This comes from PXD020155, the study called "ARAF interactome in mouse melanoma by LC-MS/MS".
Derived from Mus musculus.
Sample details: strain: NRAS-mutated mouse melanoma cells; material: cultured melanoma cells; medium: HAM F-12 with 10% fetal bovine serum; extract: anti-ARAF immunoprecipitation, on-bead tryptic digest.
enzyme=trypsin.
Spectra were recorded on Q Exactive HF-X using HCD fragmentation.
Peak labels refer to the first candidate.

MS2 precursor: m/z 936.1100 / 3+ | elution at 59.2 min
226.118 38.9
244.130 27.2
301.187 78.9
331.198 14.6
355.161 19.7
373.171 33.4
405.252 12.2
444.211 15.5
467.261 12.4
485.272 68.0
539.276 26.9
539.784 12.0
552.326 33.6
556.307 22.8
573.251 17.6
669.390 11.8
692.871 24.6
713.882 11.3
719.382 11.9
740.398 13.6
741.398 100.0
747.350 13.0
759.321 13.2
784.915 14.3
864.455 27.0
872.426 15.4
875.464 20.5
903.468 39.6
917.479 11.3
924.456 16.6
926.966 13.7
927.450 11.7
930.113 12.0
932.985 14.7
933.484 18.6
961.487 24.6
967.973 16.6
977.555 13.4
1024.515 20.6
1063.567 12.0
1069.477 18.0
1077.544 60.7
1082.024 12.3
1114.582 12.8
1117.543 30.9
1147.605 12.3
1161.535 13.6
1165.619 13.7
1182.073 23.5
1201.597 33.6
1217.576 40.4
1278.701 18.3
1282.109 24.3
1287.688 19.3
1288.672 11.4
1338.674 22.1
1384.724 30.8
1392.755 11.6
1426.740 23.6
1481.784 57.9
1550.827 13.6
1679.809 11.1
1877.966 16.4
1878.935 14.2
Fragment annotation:
226.118,b2-H2O
244.130,b2
301.187,y3
355.161,b3-H2O
373.171,b3
444.211,b4
467.261,y5-H2O
485.272,y5
539.276,y6-NH3
556.307,y6
573.251,b5
669.390,y7
759.321,b7
924.456,y17++
930.113,p-H2O+++
967.973,y18++
1024.515,y19++
1069.477,b19++
1082.024,y20++
1114.582,y11
1117.543,y21++
1161.535,b21++
1182.073,y22++
1201.597,y12
1217.576,y23++
1282.109,y24++
1338.674,y13
Potential peptides:
1. DKEAEADLSFQSFHSTQTDLAPSPGK (almost certain, 99%)
Residues the ladder does not order: D1-K2, F10-F13, T16-D19, P22-S23, P24-K26